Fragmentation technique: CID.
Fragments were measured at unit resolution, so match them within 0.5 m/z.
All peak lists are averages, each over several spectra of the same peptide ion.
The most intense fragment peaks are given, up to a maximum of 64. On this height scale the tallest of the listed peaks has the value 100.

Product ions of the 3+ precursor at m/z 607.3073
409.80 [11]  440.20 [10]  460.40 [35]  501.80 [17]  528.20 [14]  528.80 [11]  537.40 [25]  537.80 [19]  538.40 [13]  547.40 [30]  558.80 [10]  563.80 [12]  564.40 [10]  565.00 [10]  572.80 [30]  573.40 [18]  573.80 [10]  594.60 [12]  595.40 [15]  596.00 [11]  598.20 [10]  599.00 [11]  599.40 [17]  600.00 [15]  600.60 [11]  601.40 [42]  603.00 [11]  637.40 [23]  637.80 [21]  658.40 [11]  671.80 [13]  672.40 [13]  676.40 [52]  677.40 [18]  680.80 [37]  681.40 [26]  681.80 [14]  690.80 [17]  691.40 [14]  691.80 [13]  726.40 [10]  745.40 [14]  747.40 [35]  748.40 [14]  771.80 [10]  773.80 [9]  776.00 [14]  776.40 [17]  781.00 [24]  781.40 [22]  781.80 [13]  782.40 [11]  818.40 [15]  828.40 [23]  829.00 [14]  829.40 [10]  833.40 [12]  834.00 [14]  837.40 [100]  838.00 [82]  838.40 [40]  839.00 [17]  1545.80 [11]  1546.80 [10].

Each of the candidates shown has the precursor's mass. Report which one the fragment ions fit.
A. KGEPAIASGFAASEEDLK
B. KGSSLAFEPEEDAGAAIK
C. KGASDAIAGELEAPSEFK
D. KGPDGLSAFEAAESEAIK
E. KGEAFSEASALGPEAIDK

Choice D, KGPDGLSAFEAAESEAIK. Matched b and y ions per candidate: 5 for A, 6 for B, 5 for C, 15 for D and 3 for E.

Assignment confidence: 99%
Ion assignments: 837.40 -> b17(2+) | 676.40 -> y6 | 601.40 -> precursor-H2O(3+) | 680.80 -> b14(2+) | 460.40 -> y4 | 747.40 -> y7 | 572.80 -> b12(2+) | 547.40 -> y5 | 537.40 -> b11(2+) | 781.00 -> b16(2+) | 637.80 -> b13(2+) | 677.40 -> y6 isotope | 501.80 -> b10(2+) | 818.40 -> y8 | 748.40 -> y7 isotope | 745.40 -> b15(2+) | 563.80 -> b12-H2O(2+) | 658.40 -> y6-H2O | 409.80 -> y8(2+) | 726.40 -> b8